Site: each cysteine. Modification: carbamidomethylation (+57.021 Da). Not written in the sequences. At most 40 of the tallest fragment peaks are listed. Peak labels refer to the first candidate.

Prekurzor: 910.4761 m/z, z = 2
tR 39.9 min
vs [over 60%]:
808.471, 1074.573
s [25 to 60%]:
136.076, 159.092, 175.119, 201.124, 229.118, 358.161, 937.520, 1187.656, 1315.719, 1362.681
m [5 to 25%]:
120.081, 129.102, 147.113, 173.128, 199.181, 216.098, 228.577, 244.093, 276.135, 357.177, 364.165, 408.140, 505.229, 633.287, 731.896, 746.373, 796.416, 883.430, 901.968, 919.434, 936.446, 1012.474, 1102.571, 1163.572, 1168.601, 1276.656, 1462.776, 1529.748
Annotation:
120.081  F immonium
136.076  Y immonium
175.119  y(1)
201.124  a(2)
229.118  b(2)
276.135  int(FQ)
358.161  b(3)
505.229  b(4)
633.287  b(5)
731.896  y(11)²⁺
746.373  b(6)
796.416  y(12)²⁺
808.471  y(6)
883.430  b(7)
937.520  y(7)
1012.474  b(8)
1074.573  y(8)
1187.656  y(9)
1315.719  y(10)
1462.776  y(11)
Possible peptides: {"DLEFQLHEPFLLYR": "99%"}
Formula: C87H126N20O23 | Bond coverage: 8 of 13 | From protein: mRNA-decapping enzyme 1A (DCP1A, Q9NPI6) | Location: 85-98 | Species: Homo sapiens

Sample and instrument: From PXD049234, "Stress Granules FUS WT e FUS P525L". The biological material was derived from Homo sapiens. The study characterises the protein content of stress granules in a neural human cell model carrying wild-type FUS or the ALS-linked FUS P525L mutant. Stress granules induced by arsenite were immunoprecipitated through GFP-tagged G3BP1, with beads-only controls, in triplicate. Sample conditions: material: stress granule immunoprecipitate; genotype: FUS P525L; treatment: anti-GFP pull-down (GFP-G3BP1); stress: sodium arsenite 0.5 mM. The digest was prepared with trypsin. Measured on Orbitrap Exploris 480 (HCD).